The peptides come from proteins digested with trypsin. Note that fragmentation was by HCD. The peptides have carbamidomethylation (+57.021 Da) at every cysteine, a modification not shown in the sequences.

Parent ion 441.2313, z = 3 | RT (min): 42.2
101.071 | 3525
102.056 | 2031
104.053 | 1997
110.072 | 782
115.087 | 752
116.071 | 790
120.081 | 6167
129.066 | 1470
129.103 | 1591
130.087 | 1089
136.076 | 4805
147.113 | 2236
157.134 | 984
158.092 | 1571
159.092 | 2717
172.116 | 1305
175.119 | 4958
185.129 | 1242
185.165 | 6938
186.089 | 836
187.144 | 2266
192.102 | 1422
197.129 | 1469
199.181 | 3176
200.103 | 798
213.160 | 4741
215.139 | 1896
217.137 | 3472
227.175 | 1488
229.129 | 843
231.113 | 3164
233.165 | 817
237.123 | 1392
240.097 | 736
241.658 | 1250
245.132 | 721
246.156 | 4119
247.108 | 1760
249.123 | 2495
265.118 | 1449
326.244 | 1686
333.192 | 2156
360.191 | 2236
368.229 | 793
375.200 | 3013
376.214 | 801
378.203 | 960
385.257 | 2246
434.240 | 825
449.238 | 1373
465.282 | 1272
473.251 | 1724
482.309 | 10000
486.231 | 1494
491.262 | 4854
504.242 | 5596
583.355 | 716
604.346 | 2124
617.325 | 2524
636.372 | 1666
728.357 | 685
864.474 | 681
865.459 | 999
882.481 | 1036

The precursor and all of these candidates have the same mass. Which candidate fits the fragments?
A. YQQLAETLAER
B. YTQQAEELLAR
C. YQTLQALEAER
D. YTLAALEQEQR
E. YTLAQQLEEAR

Pick E, YTLAQQLEEAR.

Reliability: 99%
Marked peaks: 504.242 -> y4, 175.119 -> y1, 136.076 -> imm(Y), 246.156 -> y2, 101.071 -> imm(Q), 375.200 -> y3, 617.325 -> y5, 360.191 -> b3-H2O, 102.056 -> imm(E), 247.108 -> b2-H2O, 158.092 -> y1-NH3, 486.231 -> y4-H2O, 265.118 -> b2, 237.123 -> a2, 449.238 -> b4, 378.203 -> b3, 229.129 -> y2-NH3, 728.357 -> y6-NH3
Probable second peptide in the scan: LVIIANNTPPLR, 3+, precursor 440.94. Ions: 213.160 -> b2, 326.244 -> b3, 385.257 -> y3, 482.309 -> y4, 583.355 -> y5, 882.481 -> y8